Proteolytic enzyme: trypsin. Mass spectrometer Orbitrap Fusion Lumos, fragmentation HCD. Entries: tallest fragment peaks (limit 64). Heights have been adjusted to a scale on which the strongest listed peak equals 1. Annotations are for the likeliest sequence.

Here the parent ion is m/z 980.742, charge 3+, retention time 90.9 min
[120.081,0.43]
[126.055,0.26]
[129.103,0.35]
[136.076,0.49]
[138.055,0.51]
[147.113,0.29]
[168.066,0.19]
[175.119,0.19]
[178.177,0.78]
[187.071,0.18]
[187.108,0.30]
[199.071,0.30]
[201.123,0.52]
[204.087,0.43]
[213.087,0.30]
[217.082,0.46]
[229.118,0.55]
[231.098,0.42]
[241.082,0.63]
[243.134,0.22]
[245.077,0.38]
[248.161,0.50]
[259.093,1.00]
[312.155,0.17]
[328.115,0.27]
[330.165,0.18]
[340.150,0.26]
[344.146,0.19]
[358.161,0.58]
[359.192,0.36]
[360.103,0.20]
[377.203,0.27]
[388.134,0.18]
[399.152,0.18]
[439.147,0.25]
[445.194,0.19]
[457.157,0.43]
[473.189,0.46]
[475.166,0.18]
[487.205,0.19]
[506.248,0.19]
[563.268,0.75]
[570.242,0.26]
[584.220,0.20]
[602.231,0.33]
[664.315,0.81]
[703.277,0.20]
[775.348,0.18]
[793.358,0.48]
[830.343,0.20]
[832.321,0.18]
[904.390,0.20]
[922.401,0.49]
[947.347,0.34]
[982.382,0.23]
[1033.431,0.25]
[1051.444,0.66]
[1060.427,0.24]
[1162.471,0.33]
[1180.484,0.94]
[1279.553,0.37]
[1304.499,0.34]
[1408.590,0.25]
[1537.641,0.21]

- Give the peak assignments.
  129.103 (y1-H2O); 147.113 (y1); 187.071 (int(GE)); 199.071 (int(Q(+0.98)S-H2O)); 201.123 (int(LD-CO)); 217.082 (int(Q(+0.98)S)); 229.118 (int(LD)); 231.098 (a2); 241.082 (b2-H2O); 243.134 (int(EL)); 245.077 (int(DQ(+0.98))); 248.161 (y2); 259.093 (b2); 312.155 (int(SEL-H2O)); 328.115 (b3-H2O); 330.165 (int(SEL)); 340.150 (int(ELD-H2O)); 344.146 (int(EDV)); 358.161 (int(ELD)); 359.192 (y3-H2O); 360.103 (int(DQ(+0.98)D)); 377.203 (y3); 388.134 (int(EEE)); 445.194 (int(SELD)); 457.157 (b4-H2O); 473.189 (int(LDQ(+0.98)D)); 475.166 (b4); 487.205 (int(ELDQ(+0.98))); 506.248 (y4); 563.268 (y5); 570.242 (b5-H2O); 664.315 (y6); 703.277 (b6); 775.348 (y7-H2O); 793.358 (y7); 832.321 (b7); 904.390 (y8-H2O); 922.401 (y8); 947.347 (b8); 1033.431 (y9-H2O); 1051.444 (y9); 1060.427 (b9); 1162.471 (y10-H2O); 1180.484 (y10); 1279.553 (y11); 1304.499 (b11); 1408.590 (y12); 1537.641 (y13)

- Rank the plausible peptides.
  EQ(+0.98)SELDQ(+0.98)DLEDVEEVEEEETGEETK - high

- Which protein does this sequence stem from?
  Nucleosome assembly protein 1-like 1 (Nap1l1, P28656, Mus musculus), residues 8 to 32.